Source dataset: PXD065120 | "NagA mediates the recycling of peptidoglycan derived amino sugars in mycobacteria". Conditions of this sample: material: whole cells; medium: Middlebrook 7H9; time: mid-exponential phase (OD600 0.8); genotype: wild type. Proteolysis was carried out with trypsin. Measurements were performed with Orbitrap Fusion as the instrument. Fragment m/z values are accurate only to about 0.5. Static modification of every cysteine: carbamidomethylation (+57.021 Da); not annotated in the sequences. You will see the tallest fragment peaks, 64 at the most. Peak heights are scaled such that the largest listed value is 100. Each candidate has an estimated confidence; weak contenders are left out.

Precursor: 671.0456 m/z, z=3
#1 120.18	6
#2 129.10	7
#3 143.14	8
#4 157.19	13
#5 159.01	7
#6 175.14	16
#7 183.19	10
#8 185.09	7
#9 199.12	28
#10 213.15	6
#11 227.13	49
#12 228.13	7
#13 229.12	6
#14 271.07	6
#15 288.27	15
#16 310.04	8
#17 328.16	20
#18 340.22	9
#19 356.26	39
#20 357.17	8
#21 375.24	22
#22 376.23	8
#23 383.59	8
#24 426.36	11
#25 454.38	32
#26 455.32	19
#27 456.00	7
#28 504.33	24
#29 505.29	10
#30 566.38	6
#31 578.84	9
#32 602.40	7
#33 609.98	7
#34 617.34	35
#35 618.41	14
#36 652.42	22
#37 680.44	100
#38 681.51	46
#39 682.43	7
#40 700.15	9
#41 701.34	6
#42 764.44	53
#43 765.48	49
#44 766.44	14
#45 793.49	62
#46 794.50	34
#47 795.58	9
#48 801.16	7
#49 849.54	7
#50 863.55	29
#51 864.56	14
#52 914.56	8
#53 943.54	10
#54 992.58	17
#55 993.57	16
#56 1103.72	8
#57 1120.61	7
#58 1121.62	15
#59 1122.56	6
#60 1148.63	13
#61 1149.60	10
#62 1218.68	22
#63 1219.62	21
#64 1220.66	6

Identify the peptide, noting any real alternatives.
RLAIPELPEEVFIESLR, probability 99%

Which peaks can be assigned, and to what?
* 120.18 = F immonium
* 129.10 = a(1)
* 157.19 = y(1)-H2O
* 175.14 = y(1)
* 288.27 = y(2)
* 375.24 = y(3)
* 376.23 = y(3) 13C
* 426.36 = a(4)
* 454.38 = b(4)
* 504.33 = y(4)
* 505.29 = y(4) 13C
* 609.98 = y(10)^2+
* 617.34 = y(5)
* 618.41 = y(5) 13C
* 652.42 = a(6)
* 680.44 = b(6)
* 681.51 = b(6) 13C
* 764.44 = y(6)
* 793.49 = b(7)
* 794.50 = b(7) 13C
* 863.55 = y(7)
* 864.56 = y(7) 13C
* 992.58 = y(8)
* 1121.62 = y(9)
* 1122.56 = y(9) 13C
* 1148.63 = b(10)
* 1149.60 = b(10) 13C
* 1218.68 = y(10)
* 1219.62 = y(10) 13C